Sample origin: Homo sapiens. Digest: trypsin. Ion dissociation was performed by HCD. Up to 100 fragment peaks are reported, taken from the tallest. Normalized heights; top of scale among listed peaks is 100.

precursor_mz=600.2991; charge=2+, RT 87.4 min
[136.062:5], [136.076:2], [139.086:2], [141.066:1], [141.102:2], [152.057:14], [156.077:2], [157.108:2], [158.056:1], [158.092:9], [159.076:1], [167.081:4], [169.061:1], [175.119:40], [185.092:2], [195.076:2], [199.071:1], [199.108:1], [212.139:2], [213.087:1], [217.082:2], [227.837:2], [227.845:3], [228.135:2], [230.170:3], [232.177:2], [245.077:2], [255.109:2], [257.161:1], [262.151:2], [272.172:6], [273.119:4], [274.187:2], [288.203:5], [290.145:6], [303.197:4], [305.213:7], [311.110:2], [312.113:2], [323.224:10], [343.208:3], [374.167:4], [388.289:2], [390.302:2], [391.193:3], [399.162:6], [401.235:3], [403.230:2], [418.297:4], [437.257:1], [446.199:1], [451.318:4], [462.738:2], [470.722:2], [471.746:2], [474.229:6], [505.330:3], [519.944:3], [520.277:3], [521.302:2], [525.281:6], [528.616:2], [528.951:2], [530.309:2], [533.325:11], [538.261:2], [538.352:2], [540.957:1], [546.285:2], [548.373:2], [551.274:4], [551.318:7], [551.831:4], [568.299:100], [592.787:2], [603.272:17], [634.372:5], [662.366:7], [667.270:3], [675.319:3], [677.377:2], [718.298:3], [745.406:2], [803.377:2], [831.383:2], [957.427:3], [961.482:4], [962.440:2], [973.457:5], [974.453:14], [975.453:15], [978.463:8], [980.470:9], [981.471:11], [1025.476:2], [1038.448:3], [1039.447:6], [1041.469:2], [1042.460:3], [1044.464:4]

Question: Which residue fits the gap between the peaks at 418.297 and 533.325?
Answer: Between the peaks lies a gap of 115.028, matching aspartate (D), for which the residue mass is 115.027.

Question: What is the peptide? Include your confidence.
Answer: [TMTpro]-LDEM[Oxidation]TDR
Conf.: secure, 99%
Also possible: nothing close

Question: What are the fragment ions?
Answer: 568.30 precursor-CH4SO++, 175.12 y1, 603.27 y5-CH4SO, 533.33 b2, 158.09 y1-NH3, 305.21 intact tag, 662.37 b3, 474.23 y4-CH4SO, 290.15 y2, 634.37 a3, 273.12 y2-NH3, 418.30 b1, 961.48 b6-CH4SO, 374.17 y3-NH3, 667.27 y5, 505.33 a2, 718.30 y6-CH4SO, 391.19 y3, 745.41 b4-CH4SO, 157.11 y1-H2O, 1025.48 b6, 390.30 a1

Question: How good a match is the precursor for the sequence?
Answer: Taking 600.2985 as the calculated m/z, the error equals +1.0 ppm.

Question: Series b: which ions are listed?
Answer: b1, b2, b3 and b6.